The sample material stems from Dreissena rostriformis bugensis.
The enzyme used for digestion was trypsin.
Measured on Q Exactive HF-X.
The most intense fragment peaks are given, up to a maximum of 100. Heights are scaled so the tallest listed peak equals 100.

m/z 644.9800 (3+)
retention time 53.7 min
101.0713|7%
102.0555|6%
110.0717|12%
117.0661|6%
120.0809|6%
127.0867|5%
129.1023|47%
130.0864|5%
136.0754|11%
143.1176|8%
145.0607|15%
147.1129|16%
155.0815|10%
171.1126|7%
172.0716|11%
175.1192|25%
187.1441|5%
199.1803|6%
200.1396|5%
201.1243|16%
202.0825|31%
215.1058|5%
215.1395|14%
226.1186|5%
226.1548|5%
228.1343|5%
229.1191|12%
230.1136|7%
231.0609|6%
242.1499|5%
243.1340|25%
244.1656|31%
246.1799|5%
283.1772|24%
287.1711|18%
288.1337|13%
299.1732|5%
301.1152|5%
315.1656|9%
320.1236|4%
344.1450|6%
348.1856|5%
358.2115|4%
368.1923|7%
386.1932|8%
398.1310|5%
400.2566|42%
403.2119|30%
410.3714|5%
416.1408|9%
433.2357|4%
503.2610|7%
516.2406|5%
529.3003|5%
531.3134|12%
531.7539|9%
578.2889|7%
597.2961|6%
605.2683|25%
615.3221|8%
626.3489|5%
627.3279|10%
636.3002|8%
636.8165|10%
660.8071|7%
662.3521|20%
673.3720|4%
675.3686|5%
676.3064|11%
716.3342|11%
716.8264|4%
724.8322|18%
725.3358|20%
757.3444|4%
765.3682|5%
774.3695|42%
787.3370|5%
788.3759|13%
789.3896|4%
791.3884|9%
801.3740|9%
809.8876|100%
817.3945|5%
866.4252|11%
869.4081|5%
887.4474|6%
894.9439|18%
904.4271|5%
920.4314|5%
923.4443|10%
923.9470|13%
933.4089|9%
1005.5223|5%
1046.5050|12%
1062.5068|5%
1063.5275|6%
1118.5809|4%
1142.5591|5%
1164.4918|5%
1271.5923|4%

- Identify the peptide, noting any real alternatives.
  SGGLAVQRDEEEMKPMR (confidence 99%)

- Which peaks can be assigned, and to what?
  101.0713 imm Q, 102.0555 imm E, 117.0661 a2, 145.0607 b2, 175.1192 y1, 202.0825 b3, 228.1343 internal GGL, 242.1499 internal GLA, 287.1711 a4, 299.1732 internal AVQ, 315.1656 b4, 368.1923 b5-H2O, 386.1932 y3-NH3, 403.2119 y3, 516.2406 y8-H2O^2, 531.3134 y4, 636.3002 b12^2, 660.8071 y10^2, 662.3521 y5, 716.3342 y11-NH3^2, 724.8322 y11^2, 725.3358 y11^2 isotope, 757.3444 b14-NH3^2, 765.3682 y12-H2O^2, 774.3695 y12^2, 791.3884 y6, 801.3740 y13-NH3^2, 809.8876 y13^2, 866.4252 y14^2, 894.9439 y15^2, 920.4314 y7, 923.4443 y16^2, 923.9470 y16^2 isotope, 1142.5591 b11, 1164.4918 y9, 1271.5923 b12

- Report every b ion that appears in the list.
  b2, b3, b4, b11 and b12.

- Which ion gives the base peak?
  The signal at m/z 809.8876 is annotated y13^2: the last 13 residues (AVQRDEEEMKPMR), charge 2+.

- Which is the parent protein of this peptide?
  Major facilitator superfamily (MFS) profile domain-containing protein (DPMN_119543, A0A9D4GJD3, Dreissena polymorpha), residues 544 to 560.

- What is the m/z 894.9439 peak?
  m/z 894.9439 represents y15^2, namely the last 15 residues (GLAVQRDEEEMKPMR), charge 2+.